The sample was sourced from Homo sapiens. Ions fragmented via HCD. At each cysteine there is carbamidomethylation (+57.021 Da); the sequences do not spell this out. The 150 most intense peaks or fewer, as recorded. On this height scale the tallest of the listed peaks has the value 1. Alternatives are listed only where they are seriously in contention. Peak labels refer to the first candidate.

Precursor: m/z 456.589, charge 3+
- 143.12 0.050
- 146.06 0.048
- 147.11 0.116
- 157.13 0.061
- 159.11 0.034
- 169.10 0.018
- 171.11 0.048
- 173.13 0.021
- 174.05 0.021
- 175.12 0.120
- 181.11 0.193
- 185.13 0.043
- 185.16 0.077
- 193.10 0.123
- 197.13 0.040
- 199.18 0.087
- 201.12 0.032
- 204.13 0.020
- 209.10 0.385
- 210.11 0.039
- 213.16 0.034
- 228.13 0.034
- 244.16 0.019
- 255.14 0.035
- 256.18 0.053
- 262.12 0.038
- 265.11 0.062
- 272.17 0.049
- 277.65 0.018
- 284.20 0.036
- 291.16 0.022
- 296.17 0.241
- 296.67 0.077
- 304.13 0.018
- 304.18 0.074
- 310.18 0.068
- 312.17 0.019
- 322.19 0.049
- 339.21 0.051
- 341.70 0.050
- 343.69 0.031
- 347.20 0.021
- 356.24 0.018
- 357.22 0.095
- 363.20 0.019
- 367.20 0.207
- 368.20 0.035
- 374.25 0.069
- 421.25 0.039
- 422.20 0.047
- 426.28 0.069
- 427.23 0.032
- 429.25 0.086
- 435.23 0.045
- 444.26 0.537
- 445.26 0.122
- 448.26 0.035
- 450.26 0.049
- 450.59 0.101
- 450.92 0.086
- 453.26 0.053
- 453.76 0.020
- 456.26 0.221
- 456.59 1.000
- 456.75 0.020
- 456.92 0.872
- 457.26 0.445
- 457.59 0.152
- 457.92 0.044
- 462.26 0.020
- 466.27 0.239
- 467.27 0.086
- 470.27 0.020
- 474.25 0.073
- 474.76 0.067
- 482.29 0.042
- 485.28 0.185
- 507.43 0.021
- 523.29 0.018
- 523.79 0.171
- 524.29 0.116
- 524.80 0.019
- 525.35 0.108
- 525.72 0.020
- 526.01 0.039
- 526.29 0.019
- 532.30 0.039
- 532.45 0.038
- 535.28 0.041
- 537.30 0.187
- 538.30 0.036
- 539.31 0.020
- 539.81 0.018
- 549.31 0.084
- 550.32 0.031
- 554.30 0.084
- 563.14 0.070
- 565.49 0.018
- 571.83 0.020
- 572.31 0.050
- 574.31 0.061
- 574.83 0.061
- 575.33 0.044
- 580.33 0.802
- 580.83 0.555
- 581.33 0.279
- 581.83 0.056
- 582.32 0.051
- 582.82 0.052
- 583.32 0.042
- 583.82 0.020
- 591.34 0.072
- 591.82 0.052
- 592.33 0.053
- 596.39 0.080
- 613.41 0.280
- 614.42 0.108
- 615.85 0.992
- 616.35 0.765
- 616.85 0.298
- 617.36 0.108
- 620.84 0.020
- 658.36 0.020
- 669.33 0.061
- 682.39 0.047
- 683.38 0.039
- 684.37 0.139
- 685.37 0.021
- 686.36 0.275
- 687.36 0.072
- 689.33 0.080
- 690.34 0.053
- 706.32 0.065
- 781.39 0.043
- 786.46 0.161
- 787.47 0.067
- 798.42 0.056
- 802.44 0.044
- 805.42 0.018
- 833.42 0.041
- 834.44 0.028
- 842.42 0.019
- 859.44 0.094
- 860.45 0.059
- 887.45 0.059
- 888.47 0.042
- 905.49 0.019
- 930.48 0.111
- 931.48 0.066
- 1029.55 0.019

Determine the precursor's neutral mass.
That works out to 1366.745 Da: (m/z − 1.00728) × 3.

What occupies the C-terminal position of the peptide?
It is arginine (R).

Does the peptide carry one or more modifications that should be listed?
No modifications to list.

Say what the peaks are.
456.59 parent+++, 615.85 y11++, 456.92 parent+++ isotope, 580.33 y10++, 616.35 y11++ isotope, 580.83 y10++ isotope, 457.26 parent+++ 2nd isotope, 209.10 b2, 616.85 y11++ 2nd isotope, 296.17 y4++, 181.11 a2, 523.79 y9++, 457.59 parent+++ 3rd isotope, 175.12 y1, 524.29 y9++ isotope, 930.48 y8-NH3, 617.36 y11++ 3rd isotope, 450.59 parent-H2O+++, 859.44 y7-NH3, 450.92 parent-H2O+++ isotope, 549.31 b6, 689.33 y5-NH3, 296.67 y4++ isotope, 185.16 internal LV-CO, 304.18 b3-H2O, 474.25 y8++, 474.76 y8++ isotope, 931.48 y8-NH3 isotope, 574.31 y4-NH3, 157.13 internal AL-CO, 690.34 y5-NH3 isotope, 143.12 internal VA-CO, 272.17 y2, 322.19 b3, 171.11 internal VA, 435.23 y3, 185.13 internal AL, 210.11 b2 isotope, 421.25 b4, 284.20 internal ALV, 255.14 y2-NH3, 228.13 internal VAG, 213.16 internal LV, 550.32 b6 isotope, 524.80 y9++ 2nd isotope, 1029.55 y9-NH3

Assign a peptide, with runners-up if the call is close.
HALVAGIDRYPR
Probability: 99%
Also possible: none

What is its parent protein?
Large ribosomal subunit protein eL27 (RPL27, P61353), residues 40 to 51.

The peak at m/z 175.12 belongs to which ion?
m/z 175.12: y1, the last residue (R), charge 1+.

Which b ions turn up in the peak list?
b2, b3, b4 and b6.

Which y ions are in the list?
y1, y2, y3, y4, y8, y9, y10 and y11.